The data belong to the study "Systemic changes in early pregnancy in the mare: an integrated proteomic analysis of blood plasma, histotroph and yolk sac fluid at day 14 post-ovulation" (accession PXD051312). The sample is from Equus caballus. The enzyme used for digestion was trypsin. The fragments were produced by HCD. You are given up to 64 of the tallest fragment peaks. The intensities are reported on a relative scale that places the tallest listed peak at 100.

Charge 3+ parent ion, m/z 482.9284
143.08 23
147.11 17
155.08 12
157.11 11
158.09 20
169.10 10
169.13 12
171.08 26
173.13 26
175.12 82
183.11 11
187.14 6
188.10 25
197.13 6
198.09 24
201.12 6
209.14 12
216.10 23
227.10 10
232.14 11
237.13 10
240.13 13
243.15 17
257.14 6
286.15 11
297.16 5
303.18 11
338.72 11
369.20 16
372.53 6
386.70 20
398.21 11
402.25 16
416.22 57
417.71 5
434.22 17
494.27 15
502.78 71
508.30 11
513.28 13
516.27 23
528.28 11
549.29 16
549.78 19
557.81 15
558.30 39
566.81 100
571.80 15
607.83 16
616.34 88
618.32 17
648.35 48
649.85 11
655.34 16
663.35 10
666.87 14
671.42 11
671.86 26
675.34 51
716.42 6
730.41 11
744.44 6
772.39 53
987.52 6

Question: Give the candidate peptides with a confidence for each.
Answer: NTVQGFKRFHGR
Estimated probability: 99%

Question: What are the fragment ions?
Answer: 157.11 = y_1-H2O | 158.09 = y_1-NH3 | 173.13 = int TV-CO | 175.12 = y_1 | 183.11 = int TV-H2O | 188.10 = a_2 | 198.09 = b_2-H2O | 201.12 = int TV | 216.10 = b_2 | 232.14 = y_2 | 297.16 = b_3-H2O | 369.20 = y_3 | 494.27 = y_8-NH3²⁺ | 502.78 = y_8²⁺ | 516.27 = y_4 | 558.30 = y_9-NH3²⁺ | 566.81 = y_9²⁺ | 607.83 = y_10-NH3²⁺ | 616.34 = y_10²⁺ | 655.34 = y_5-NH3 | 666.87 = y_11²⁺ | 987.52 = y_8-NH3
Apparently also in the isolation window: ARTSPYPGSEVQR (3+, m/z 483.25): 303.18 = y_2 | 402.25 = y_3 | 416.22 = b_4 | 513.28 = b_5 | 618.32 = y_5 | 675.34 = y_6 | 772.39 = y_7